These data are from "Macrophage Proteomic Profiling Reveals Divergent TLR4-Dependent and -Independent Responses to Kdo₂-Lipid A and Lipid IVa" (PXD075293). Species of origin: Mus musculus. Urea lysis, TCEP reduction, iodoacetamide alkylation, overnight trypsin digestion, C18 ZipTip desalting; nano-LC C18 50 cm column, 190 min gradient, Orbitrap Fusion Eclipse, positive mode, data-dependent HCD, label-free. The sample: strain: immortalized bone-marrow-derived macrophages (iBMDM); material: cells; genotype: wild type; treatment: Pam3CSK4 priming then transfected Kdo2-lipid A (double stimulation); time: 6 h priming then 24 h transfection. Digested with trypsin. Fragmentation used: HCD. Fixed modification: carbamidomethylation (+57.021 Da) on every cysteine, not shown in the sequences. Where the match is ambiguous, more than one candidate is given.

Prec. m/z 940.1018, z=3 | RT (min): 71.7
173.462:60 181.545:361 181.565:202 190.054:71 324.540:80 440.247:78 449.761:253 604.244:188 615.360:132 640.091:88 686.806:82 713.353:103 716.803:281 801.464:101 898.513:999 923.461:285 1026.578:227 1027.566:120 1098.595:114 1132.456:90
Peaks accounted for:
  615.360 y6
  801.464 y8
  898.513 y9
  449.761 y9(2+)
  1026.578 y10
  190.054 b1
  604.244 b4
  1132.456 b9
  716.803 b12(2+)
Leading candidate: (+42.01)-M(+15.99)EERPSETNSNVDSSAQPSVAQLAGR
Confidence: very likely, 90%
Monoisotopic mass: 2817.2835 Da; Bond coverage: 8 of 25; Taxon: Mus musculus; Precursor neutral mass: 2817.284 Da; Residues whose order the peaks leave open: E2-R4, P5-N9, S10-V12, D13-A16, S19-V20, A21-R26